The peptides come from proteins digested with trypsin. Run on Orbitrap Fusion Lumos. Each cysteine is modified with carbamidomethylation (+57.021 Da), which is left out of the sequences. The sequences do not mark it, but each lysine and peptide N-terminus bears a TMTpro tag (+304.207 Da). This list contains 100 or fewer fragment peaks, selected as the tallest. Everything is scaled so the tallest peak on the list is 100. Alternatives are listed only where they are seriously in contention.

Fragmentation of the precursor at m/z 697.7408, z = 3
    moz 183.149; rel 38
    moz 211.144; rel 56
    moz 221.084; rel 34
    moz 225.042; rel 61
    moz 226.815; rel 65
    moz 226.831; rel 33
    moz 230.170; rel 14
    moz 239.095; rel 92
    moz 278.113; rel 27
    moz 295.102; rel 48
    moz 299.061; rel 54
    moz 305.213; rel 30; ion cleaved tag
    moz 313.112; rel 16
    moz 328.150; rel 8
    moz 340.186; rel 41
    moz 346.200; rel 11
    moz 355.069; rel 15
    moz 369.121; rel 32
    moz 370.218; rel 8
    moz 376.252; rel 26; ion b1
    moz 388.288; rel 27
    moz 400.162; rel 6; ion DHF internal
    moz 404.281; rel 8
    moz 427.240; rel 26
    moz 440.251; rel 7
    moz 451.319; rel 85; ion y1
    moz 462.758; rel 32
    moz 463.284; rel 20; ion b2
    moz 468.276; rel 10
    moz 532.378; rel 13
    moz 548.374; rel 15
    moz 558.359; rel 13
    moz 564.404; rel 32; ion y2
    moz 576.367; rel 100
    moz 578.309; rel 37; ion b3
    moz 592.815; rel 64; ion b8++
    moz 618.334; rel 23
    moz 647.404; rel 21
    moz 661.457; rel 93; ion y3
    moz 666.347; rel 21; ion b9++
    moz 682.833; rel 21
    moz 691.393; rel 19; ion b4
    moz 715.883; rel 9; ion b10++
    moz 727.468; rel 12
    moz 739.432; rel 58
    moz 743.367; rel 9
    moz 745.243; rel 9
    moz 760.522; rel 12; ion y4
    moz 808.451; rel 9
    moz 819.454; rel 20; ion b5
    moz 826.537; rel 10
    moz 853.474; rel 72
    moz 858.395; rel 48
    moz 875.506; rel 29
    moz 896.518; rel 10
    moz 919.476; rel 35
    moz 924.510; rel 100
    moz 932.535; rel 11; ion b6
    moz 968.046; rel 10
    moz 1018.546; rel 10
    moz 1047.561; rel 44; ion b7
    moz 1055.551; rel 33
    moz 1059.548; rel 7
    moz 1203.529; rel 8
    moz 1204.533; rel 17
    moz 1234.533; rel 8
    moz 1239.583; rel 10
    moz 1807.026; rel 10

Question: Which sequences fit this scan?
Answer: ASDIQIDHFVPLK (confidence 99%)

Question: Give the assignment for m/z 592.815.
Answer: Ion: b8++. m/z: 592.815. Corresponds to the first 8 residues (ASDIQIDH), charge 2+.

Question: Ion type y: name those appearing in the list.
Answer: y1, y2, y3 and y4.

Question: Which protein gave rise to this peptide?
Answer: Putative secreted protein (Bd2588, Q6MK26), residues 152 to 164.